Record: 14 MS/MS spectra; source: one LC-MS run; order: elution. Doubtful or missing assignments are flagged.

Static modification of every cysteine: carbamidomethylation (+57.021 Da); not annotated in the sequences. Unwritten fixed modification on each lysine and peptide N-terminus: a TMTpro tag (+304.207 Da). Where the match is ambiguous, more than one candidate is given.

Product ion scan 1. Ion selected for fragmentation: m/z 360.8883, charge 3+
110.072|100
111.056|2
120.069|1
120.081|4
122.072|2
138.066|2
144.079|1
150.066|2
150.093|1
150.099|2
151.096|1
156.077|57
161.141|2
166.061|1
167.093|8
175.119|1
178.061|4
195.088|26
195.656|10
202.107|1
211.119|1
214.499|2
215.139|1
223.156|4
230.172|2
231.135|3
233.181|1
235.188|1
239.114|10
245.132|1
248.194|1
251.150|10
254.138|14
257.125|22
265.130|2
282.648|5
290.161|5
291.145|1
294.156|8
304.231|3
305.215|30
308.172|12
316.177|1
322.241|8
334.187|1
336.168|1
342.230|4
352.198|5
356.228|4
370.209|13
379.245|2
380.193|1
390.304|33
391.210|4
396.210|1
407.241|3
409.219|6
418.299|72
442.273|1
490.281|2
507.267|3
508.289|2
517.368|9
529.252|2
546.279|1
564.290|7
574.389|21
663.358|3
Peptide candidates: {"IVGHLTH": "98%"}
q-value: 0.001
Termini: one end was not made by the enzyme
Residues whose order the peaks leave open: none
Ions assigned: 110.072 imm. H; 138.066 y1-H2O; 156.077 y1; 167.093 int. GH-CO; 195.088 int. GH; 215.139 int. LT; 223.156 int. HL-CO; 239.114 y2-H2O; 245.132 y4-H2O 2+; 251.150 int. HL; 254.138 y4 2+; 257.125 y2; 282.648 y5 2+; 294.156 int. VGH; 305.215 cleaved tag; 308.172 int. GHL; 352.198 y3-H2O; 356.228 b4 2+; 370.209 y3; 390.304 a1; 407.241 int. VGHL; 409.219 int. GHLT; 418.299 b1; 507.267 y4; 517.368 b2; 546.279 y5-H2O; 564.290 y5; 574.389 b3; 663.358 y6

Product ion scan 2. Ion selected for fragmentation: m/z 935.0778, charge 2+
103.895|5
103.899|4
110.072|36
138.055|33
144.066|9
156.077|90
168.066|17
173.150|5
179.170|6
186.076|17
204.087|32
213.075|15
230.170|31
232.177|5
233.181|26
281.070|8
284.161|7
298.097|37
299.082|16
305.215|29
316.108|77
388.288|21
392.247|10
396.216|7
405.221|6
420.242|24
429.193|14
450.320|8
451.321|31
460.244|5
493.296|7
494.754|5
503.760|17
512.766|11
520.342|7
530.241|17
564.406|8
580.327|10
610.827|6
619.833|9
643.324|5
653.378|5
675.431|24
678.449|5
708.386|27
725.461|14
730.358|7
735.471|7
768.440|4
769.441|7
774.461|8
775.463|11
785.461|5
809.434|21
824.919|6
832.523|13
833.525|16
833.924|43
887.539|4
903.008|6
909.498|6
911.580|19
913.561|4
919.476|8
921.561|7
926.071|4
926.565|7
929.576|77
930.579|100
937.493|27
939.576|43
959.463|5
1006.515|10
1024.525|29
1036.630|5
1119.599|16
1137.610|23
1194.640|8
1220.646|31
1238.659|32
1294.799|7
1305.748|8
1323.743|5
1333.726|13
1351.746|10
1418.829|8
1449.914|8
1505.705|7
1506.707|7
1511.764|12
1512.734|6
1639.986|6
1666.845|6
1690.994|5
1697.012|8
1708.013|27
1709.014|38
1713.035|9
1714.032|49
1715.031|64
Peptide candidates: {"DSKPPGNLK picked at isotope +1": "90%"}
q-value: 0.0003
Source protein: DNA-dependent protein kinase catalytic subunit (PRKDC, P78527)
Protein positions: 3673-3681
Residues whose order the peaks leave open: S2-K3
Ions assigned: 305.215 cleaved tag; 392.247 a1; 420.242 b1; 451.321 y1; 564.406 y2; 678.449 y3; 735.471 y4; 832.523 y5; 833.525 y5 13C; 911.580 a3; 921.561 b3-H2O; 926.071 p-NH3 2+; 926.565 p-NH3 2+ 13C; 929.576 y6; 930.579 y6 13C; 939.576 b3; 1036.630 b4

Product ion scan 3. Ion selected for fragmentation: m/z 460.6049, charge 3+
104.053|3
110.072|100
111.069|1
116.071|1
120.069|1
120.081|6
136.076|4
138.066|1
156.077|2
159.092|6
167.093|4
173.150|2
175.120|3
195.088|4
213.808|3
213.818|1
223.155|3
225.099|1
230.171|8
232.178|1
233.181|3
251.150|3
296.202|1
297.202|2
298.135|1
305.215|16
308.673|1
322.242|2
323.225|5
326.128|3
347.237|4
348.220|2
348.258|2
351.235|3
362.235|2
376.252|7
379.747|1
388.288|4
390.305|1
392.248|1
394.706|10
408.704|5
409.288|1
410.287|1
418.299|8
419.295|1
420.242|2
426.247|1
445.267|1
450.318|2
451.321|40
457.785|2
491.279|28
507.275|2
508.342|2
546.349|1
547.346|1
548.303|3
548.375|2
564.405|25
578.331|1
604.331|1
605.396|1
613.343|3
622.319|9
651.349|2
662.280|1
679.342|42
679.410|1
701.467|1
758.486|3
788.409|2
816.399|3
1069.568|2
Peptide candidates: {"ADMGHLK": "99%"}
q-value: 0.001
Source protein: Proliferating cell nuclear antigen (PCNA, P12004)
Protein positions: 242-248
Termini: one end was not made by the enzyme
Residues whose order the peaks leave open: none
Ions assigned: 104.053 imm. M; 110.072 imm. H; 167.093 int. GH-CO; 195.088 int. GH; 223.155 int. HL-CO; 251.150 int. HL; 305.215 cleaved tag; 326.128 int. MGH; 348.258 a1; 351.235 y3 2+; 376.252 b1; 379.747 y4 2+; 408.704 b5 2+; 445.267 y5 2+; 451.321 y1; 491.279 b2; 564.405 y2; 622.319 b3; 651.349 a4; 679.342 b4; 701.467 y3; 758.486 y4; 788.409 a5; 816.399 b5

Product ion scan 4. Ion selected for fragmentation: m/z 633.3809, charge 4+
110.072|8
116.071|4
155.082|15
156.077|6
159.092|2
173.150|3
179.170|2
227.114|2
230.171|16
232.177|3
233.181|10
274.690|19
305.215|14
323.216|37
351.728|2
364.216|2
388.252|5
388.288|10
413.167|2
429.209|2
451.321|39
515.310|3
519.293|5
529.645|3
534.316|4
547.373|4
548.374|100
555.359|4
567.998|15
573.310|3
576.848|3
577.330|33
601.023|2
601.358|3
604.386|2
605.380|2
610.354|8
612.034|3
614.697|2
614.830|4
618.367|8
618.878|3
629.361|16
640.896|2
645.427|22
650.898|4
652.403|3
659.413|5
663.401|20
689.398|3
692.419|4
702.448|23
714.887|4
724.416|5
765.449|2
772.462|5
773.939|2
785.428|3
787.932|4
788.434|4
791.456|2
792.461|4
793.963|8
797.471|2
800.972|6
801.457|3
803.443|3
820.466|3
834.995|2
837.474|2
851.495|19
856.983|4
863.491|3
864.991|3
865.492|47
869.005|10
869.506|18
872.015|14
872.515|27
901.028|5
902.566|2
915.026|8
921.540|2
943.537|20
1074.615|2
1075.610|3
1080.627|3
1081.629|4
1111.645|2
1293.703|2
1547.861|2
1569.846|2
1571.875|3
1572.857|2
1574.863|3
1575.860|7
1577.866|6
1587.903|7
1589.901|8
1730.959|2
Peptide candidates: {"RKPSPE(me)PEGEVGPPK": "45%", "RKPSPEPE(me)GEVGPPK": "25%", "RKPSPEPEGE(me)VGPPK": "15%", "none of these": "15%"}
Source protein: Interferon regulatory factor 2-binding protein 2 (IRF2BP2, Q7Z5L9)
Protein positions: 357-371
Ions assigned for the first candidate: 155.082 int. GP; 274.690 y2 2+; 305.215 cleaved tag; 323.216 y3 2+; 351.728 y4 2+; 413.167 int. PEGE; 451.321 y1; 515.310 b8 3+; 534.316 b9 3+; 548.374 y2; 577.330 b10 3+; 610.354 b11 3+; 629.361 b12 3+; 645.427 y3; 650.898 b6-NH3 2+; 659.413 b6 2+; 702.448 y4; 772.462 b8 2+; 792.461 b9-NH3 2+; 800.972 b9 2+; 856.983 b10-NH3 2+; 865.492 b10 2+; 915.026 b11 2+; 943.537 b12 2+

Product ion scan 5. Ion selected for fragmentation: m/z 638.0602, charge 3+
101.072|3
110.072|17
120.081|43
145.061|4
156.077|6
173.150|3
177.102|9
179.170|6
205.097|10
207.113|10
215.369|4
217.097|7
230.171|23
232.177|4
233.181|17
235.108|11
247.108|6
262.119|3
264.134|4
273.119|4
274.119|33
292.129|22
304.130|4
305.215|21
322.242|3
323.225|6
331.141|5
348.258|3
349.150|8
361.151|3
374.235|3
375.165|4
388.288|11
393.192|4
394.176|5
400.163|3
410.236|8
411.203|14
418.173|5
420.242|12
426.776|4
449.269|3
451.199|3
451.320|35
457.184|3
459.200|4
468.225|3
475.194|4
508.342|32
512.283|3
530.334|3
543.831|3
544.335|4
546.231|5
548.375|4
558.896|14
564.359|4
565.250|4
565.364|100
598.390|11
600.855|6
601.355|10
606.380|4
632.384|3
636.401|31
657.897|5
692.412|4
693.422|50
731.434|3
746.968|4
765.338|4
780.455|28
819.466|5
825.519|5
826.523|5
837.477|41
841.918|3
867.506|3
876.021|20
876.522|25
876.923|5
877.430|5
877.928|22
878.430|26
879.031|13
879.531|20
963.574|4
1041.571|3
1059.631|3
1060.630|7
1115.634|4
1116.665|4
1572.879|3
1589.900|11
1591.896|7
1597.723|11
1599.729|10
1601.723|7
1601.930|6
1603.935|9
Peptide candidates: {"DKPHNIFK picked at isotope +1": "80%", "none of these": "20%"}
Ions assigned: 110.072 imm. H; 120.081 imm. F; 305.215 cleaved tag; 420.242 b1; 426.776 b2 2+; 451.320 y1; 543.831 b4 2+; 544.335 b4 2+ 13C; 598.390 y2; 600.855 b5 2+; 601.355 b5 2+ 13C; 825.519 y4; 826.523 y4 13C; 1059.631 y6; 1060.630 y6 13C

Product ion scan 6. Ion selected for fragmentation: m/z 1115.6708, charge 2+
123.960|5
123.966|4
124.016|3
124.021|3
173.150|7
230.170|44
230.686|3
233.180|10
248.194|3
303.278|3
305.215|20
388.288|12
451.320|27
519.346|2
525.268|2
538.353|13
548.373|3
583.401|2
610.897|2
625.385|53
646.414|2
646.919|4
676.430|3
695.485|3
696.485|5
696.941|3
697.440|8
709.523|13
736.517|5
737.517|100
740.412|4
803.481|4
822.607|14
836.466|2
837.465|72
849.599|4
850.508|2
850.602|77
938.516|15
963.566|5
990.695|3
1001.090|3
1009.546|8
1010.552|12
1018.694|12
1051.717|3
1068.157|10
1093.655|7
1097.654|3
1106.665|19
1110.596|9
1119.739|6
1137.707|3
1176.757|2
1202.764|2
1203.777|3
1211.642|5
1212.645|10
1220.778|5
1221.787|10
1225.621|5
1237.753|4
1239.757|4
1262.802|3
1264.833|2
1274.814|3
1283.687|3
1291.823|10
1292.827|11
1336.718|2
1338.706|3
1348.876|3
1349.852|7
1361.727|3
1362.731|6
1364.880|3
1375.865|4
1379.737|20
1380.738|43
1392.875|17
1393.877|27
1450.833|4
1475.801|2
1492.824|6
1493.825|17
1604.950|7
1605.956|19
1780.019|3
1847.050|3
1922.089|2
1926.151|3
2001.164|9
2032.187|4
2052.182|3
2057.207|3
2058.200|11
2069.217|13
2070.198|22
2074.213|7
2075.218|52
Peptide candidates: {"KLPATTATPDSSK picked at isotope +1": "99%"}
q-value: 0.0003
Source protein: SH3 domain-containing kinase-binding protein 1 (SH3KBP1, Q96B97)
Protein positions: 247-259
Residues whose order the peaks leave open: P3-A4
Ions assigned: 305.215 cleaved tag; 451.320 y1; 538.353 y2; 610.897 b6 2+; 625.385 y3; 646.414 b7 2+; 646.919 b7 2+ 13C; 696.941 b8 2+; 697.440 b8 2+ 13C; 709.523 a1; 737.517 b1; 740.412 y4; 822.607 a2; 837.465 y5; 850.602 b2; 938.516 y6; 990.695 a4; 1009.546 y7; 1010.552 y7 13C; 1018.694 b4; 1106.665 p-NH3 2+; 1110.596 y8; 1119.739 b5; 1211.642 y9; 1212.645 y9 13C; 1220.778 b6; 1221.787 b6 13C; 1291.823 b7; 1292.827 b7 13C; 1361.727 y11-H2O; 1362.731 y11-H2O 13C; 1364.880 a8; 1379.737 y11; 1380.738 y11 13C; 1392.875 b8; 1393.877 b8 13C; 1475.801 y12-NH3; 1492.824 y12; 1493.825 y12 13C; 1604.950 b10; 1605.956 b10 13C

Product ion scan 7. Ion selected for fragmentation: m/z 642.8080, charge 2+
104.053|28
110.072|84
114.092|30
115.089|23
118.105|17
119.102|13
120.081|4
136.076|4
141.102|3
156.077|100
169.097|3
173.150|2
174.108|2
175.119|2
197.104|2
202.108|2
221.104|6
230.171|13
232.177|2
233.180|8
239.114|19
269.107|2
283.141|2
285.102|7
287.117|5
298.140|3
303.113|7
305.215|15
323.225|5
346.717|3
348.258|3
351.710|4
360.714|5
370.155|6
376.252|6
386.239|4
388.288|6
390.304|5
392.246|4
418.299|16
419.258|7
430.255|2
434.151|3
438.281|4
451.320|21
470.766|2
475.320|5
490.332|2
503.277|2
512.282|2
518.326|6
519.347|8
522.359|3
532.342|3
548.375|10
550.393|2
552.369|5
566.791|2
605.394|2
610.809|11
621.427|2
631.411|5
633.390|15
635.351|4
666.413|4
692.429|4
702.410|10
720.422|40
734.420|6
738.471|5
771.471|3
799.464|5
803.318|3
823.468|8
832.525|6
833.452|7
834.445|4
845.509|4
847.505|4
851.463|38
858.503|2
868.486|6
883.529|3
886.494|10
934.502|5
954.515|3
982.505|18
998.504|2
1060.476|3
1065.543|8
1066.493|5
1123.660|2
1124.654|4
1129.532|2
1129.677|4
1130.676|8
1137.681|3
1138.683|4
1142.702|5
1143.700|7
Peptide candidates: {"LTNSMMM(ox)H": "90%", "LTNSMM(ox)MH": "10%"}
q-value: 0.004
Source protein: Small ribosomal subunit protein uS7 (RPS5, P46782)
Protein positions: 72-79
Termini: one end was not made by the enzyme
Residues whose order the peaks leave open: none
Ions assigned for the first candidate: 104.053 imm. M; 110.072 imm. H; 156.077 y1; 239.114 y2-CH4SO; 285.102 y2-H2O; 303.113 y2; 305.215 cleaved tag; 370.155 y3-CH4SO; 390.304 a1; 418.299 b1; 434.151 y3; 519.347 b2; 605.394 a3; 610.809 p-CH4SO 2+; 633.390 b3; 692.429 a4; 702.410 b4-H2O; 720.422 b4; 803.318 y7-CH4SO; 823.468 a5; 833.452 b5-H2O; 834.445 b5-NH3; 851.463 b5; 954.515 a6; 982.505 b6; 1065.543 b7-CH4SO; 1129.532 b7

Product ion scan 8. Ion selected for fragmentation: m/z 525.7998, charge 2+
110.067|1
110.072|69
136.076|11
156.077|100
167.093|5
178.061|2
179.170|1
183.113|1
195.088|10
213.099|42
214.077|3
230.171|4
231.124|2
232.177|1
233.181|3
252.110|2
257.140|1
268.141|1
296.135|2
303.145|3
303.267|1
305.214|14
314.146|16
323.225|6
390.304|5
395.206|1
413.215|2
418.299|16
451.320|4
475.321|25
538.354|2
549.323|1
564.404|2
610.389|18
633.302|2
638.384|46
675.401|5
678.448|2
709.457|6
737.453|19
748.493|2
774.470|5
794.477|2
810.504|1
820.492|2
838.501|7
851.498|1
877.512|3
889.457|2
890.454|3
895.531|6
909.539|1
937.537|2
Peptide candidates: {"LGYVTGH": "99%"}
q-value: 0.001
Source protein: CREB-binding protein (CREBBP, Q92793)
Protein positions: 1464-1470
Termini: one end was not made by the enzyme
Residues whose order the peaks leave open: none
Ions assigned: 110.072 imm. H; 136.076 imm. Y; 156.077 y1; 195.088 y2-H2O; 213.099 y2; 296.135 y3-H2O; 305.214 cleaved tag; 314.146 y3; 390.304 a1; 395.206 y4-H2O; 413.215 y4; 418.299 b1; 475.321 b2; 610.389 a3; 633.302 y6; 638.384 b3; 709.457 a4; 737.453 b4; 810.504 a5; 820.492 b5-H2O; 838.501 b5; 877.512 b6-H2O

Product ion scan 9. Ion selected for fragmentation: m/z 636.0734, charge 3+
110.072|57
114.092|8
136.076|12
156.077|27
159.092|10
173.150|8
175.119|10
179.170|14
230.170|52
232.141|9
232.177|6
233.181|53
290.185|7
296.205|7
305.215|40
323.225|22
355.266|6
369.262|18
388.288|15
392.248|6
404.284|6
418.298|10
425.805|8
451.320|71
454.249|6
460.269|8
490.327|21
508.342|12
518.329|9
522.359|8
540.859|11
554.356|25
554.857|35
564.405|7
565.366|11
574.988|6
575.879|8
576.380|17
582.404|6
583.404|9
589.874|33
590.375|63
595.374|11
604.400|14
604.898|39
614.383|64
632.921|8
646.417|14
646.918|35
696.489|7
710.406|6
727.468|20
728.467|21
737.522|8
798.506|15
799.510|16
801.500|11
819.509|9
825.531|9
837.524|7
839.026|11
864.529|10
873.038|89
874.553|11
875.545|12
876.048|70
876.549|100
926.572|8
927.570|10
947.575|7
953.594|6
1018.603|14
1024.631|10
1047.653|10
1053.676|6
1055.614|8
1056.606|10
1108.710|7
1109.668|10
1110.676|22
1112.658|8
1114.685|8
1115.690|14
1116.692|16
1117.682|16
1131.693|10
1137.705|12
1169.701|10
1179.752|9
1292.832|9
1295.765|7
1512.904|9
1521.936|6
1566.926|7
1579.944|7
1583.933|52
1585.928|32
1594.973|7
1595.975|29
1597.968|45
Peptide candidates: {"KIEQAIYK picked at isotope +1": "99%"}
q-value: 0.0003
Source protein: Schlafen family member 11 (SLFN11, Q7Z7L1)
Protein positions: 273-280
Residues whose order the peaks leave open: none
Ions assigned: 136.076 imm. Y; 305.215 cleaved tag; 369.262 b1 2+; 425.805 b2 2+; 451.320 y1; 490.327 b3 2+; 554.356 b4 2+; 554.857 b4 2+ 13C; 589.874 b5 2+; 590.375 b5 2+ 13C; 614.383 y2; 646.417 b6 2+; 646.918 b6 2+ 13C; 727.468 y3; 728.467 y3 13C; 737.522 b1; 798.506 y4; 799.510 y4 13C; 926.572 y5; 927.570 y5 13C; 1055.614 y6

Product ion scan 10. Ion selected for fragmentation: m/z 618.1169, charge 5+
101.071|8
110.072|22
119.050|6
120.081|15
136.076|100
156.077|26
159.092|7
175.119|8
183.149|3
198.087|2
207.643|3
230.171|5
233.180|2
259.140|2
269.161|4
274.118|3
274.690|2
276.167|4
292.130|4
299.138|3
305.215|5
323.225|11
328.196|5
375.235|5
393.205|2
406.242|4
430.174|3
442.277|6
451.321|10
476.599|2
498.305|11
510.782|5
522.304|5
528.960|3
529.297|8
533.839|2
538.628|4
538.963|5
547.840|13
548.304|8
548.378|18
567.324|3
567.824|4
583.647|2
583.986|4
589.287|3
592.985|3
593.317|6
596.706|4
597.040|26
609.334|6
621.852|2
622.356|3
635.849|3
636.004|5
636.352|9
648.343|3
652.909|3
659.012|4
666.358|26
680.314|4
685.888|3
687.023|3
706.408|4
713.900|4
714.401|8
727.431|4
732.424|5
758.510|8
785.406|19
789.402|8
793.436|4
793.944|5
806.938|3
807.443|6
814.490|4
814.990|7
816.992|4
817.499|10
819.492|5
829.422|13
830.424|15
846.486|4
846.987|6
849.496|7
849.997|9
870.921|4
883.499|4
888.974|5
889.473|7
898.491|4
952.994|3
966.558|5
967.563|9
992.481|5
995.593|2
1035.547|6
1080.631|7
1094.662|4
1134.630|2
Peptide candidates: {"HVNIDHLHVGWYQSTYYGSFVTR picked at isotope +3": "95%", "HVNIDHLHVGWYQ(deam)STYYGSFVTR picked at isotope +2": "5%"}
Source protein: Eukaryotic translation initiation factor 3 subunit H (EIF3H, O15372)
Protein positions: 109-131
Residues whose order the peaks leave open: V2-N3, I4-D5, V9-G10, Y12-T15
Ions assigned for the first candidate: 101.071 imm. Q; 110.072 imm. H; 120.081 imm. F; 136.076 imm. Y; 159.092 imm. W; 175.119 y1; 259.140 y2-NH3; 274.118 int. GSF-H2O; 276.167 y2; 292.130 int. GSF; 305.215 cleaved tag; 328.196 b3 2+; 375.235 y3; 442.277 b1; 510.782 b6 2+; 522.304 y4; 567.324 b7 2+; 567.824 b7 2+ 13C; 609.334 y5; 635.849 b8 2+; 636.352 b8 2+ 13C; 648.343 y6-H2O; 666.358 y6; 713.900 b10 2+; 714.401 b10 2+ 13C; 806.938 b11 2+; 807.443 b11 2+ 13C; 829.422 y7; 830.424 y7 13C; 883.499 b5; 992.481 y8

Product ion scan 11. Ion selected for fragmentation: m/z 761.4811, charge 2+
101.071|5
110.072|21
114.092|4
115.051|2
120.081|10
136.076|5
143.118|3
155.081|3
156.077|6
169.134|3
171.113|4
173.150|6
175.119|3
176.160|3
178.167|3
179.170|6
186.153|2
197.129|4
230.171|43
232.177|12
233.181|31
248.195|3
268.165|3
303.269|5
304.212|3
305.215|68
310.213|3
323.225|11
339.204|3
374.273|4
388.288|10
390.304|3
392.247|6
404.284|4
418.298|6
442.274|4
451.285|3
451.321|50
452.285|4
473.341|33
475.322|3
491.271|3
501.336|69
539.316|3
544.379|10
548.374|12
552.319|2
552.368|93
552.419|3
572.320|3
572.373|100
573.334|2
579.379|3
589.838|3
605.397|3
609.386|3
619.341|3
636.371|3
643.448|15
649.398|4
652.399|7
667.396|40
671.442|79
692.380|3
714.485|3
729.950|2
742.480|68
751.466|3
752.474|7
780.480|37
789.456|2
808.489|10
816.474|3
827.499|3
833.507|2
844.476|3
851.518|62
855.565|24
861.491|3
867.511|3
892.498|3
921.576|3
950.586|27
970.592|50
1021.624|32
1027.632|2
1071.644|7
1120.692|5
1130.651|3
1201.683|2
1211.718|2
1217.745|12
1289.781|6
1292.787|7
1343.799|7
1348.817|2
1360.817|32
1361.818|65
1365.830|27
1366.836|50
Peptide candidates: {"PVAVALDTK": "99%"}
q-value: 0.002
Source protein: Pyruvate kinase PKM (PKM, P14618)
Protein positions: 107-115
Residues whose order the peaks leave open: none
Ions assigned: 143.118 int. VA-CO; 171.113 int. VA; 305.215 cleaved tag; 374.273 a1; 451.321 y1; 473.341 a2; 501.336 b2; 544.379 a3; 552.368 y2; 572.373 b3; 643.448 a4; 667.396 y3; 671.442 b4; 714.485 a5; 742.480 b5; 752.474 p-H2O 2+; 780.480 y4; 833.507 y5-H2O; 851.518 y5; 855.565 b6; 950.586 y6; 970.592 b7; 1021.624 y7; 1071.644 b8; 1120.692 y8

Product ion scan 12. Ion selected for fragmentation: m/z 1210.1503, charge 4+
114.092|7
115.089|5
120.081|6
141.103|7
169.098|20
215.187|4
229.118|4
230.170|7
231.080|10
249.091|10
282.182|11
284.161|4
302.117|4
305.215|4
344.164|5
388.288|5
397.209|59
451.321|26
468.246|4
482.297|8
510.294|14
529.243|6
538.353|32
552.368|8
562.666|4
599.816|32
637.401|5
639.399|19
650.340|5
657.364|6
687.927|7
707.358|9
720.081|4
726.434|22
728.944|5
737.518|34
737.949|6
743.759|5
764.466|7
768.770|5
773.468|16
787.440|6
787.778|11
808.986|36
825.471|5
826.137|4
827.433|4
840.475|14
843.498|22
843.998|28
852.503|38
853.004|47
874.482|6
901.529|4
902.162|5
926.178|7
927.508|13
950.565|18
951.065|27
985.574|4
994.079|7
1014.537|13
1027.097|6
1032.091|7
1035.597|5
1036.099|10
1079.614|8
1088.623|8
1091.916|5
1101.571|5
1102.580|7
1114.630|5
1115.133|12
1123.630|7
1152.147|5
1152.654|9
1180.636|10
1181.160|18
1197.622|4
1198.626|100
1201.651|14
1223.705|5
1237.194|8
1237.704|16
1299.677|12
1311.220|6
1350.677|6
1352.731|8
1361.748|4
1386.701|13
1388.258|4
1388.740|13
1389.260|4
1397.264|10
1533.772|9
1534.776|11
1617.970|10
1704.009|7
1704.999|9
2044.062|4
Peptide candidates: {"KPHTSLTTAASPVSTSAGGIM(ox)TAPAIDIFSTPSSSNSTSK picked at isotope +3": "95%"}
Source protein: Phosphatidylinositol-binding clathrin assembly protein (PICALM, Q13492)
Protein positions: 349-388
Residues whose order the peaks leave open: P2-T8, P12-V13, T15-A17, M21-I28
Ions assigned: 120.081 imm. F; 141.103 int. AP-CO; 169.098 int. AP; 229.118 int. ID; 231.080 int. M(ox)T-H2O; 249.091 int. M(ox)T; 282.182 int. PAI; 284.161 int. SPV; 305.215 cleaved tag; 397.209 int. PAID; 451.321 y1; 510.294 int. PAIDI; 538.353 y2; 599.816 y9 2+; 639.399 y3; 650.340 y10 2+; 657.364 int. PAIDIF; 726.434 y4; 728.944 b8-H2O 2+; 737.518 b1; 737.949 b8 2+; 764.466 b9-H2O 2+; 773.468 b9 2+; 787.440 b19 3+; 787.778 b19 3+ 13C; 808.986 b10 2+; 840.475 y5; 843.498 b11-H2O 2+; 843.998 b11-H2O 2+ 13C; 852.503 b11 2+; 853.004 b11 2+ 13C; 927.508 y6; 950.565 b13 2+; 951.065 b13 2+ 13C; 985.574 b14-NH3 2+; 994.079 b14 2+; 1014.537 y7; 1035.597 b15-H2O 2+; 1036.099 b15-H2O 2+ 13C; 1079.614 b16-NH3 2+; 1101.571 y8; 1102.580 y8 13C; 1114.630 b17-H2O 2+; 1115.133 b17-NH3 2+; 1123.630 b17 2+; 1152.147 b18 2+; 1152.654 b18 2+ 13C; 1198.626 y9; 1237.194 b20 2+; 1237.704 b20 2+ 13C; 1299.677 y10; 1352.731 b22-NH3 2+; 1386.701 y11; 1388.258 b23-NH3 2+; 1533.772 y12; 1534.776 y12 13C; 1704.009 b11; 1704.999 b11 13C

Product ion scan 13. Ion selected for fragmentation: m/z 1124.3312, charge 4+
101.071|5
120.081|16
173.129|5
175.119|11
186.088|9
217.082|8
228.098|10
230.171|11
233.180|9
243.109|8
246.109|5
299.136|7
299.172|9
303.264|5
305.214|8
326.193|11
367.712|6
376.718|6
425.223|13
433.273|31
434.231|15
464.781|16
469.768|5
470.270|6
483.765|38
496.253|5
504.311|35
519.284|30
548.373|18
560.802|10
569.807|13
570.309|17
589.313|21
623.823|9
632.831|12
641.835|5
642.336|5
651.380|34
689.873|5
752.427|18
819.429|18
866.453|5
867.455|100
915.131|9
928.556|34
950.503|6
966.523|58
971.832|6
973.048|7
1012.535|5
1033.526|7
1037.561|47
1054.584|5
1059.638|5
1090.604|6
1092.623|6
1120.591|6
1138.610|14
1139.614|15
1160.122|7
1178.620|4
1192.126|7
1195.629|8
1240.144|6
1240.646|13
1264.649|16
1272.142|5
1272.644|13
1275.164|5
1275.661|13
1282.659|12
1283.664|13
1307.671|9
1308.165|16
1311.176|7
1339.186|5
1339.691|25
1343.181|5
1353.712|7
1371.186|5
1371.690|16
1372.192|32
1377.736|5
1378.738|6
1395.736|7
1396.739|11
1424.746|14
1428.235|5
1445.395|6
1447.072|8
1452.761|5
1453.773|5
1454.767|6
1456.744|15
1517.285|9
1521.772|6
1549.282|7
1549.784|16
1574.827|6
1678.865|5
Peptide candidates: {"QAFTDVATGSLGQGLGAACGM(ox)AYTGKYFDKASYR picked at isotope +3": "98%"}
Source protein: Transketolase (TKT, P29401)
Protein positions: 115-148
Residues whose order the peaks leave open: Q13-L15, G16-K26, Y27-D29, A31-Y33
Ions assigned: 101.071 imm. Q; 120.081 imm. F; 175.119 y1; 186.088 int. GQ; 217.082 int. TD; 228.098 int. TGS-H2O; 243.109 int. GQG; 246.109 int. TGS; 299.172 int. LGQ; 305.214 cleaved tag; 433.273 b1; 464.781 y5 2+; 496.253 y4; 504.311 b2; 651.380 b3; 752.427 b4; 867.455 b5; 928.556 y5; 966.523 b6; 1037.561 b7; 1120.591 b8-H2O; 1138.610 b8; 1139.614 b8 13C; 1195.629 b9; 1264.649 b10-H2O; 1282.659 b10; 1283.664 b10 13C; 1339.186 y19-CH4SO 2+; 1339.691 y19-CH4SO 2+ 13C; 1353.712 y8; 1371.186 y19 2+; 1371.690 y19 2+ 13C; 1372.192 y19 2+ 13C2; 1377.736 b11-H2O; 1378.738 b11-H2O 13C; 1395.736 b11; 1396.739 b11 13C; 1452.761 b12; 1453.773 b12 13C; 1454.767 b12 13C2

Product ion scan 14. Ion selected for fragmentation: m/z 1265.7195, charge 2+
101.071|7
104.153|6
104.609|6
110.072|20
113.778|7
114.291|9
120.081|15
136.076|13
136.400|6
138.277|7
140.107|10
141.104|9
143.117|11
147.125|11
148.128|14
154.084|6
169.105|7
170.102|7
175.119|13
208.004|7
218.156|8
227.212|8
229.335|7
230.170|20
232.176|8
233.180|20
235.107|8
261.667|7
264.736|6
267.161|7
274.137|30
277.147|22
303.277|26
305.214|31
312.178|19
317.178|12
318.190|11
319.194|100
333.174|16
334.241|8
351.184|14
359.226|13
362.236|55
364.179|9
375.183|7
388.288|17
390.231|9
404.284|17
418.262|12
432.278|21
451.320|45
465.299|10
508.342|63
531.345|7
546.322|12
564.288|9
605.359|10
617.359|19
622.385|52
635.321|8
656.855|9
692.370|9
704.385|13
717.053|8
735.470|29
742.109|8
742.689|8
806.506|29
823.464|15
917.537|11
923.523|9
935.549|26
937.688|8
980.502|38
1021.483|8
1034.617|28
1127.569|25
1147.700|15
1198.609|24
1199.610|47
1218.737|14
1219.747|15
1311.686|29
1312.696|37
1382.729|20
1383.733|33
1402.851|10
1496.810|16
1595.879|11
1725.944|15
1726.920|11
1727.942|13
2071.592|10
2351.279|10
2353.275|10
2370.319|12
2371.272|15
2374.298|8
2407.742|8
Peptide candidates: {"GPGTSFEFALAIVEALNGK picked at isotope +1": "99%"}
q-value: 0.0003
Source protein: Parkinson disease protein 7 (PARK7, Q99497)
Protein positions: 157-175
Residues whose order the peaks leave open: P2-T4, F6-E7
Ions assigned: 120.081 imm. F; 305.214 cleaved tag; 334.241 a1; 362.236 b1; 451.320 y1; 508.342 y2; 605.359 y3-NH3; 617.359 b4; 622.385 y3; 704.385 b5; 735.470 y4; 806.506 y5; 917.537 y6-H2O; 935.549 y6; 980.502 b7; 1034.617 y7; 1127.569 b8; 1147.700 y8; 1198.609 b9; 1199.610 b9 13C; 1218.737 y9; 1219.747 y9 13C; 1311.686 b10; 1312.696 b10 13C; 1382.729 b11; 1383.733 b11 13C; 1402.851 y11

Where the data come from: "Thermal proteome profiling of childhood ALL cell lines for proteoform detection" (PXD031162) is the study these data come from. The sample is from Homo sapiens. Sample conditions: material: cells; health: childhood B cell precursor acute lymphoblastic leukemia; extract: soluble protein after heat treatment; fraction: 55. The peptides come from proteins digested with trypsin. Fragmentation by HCD; spectra measured on Q Exactive HF.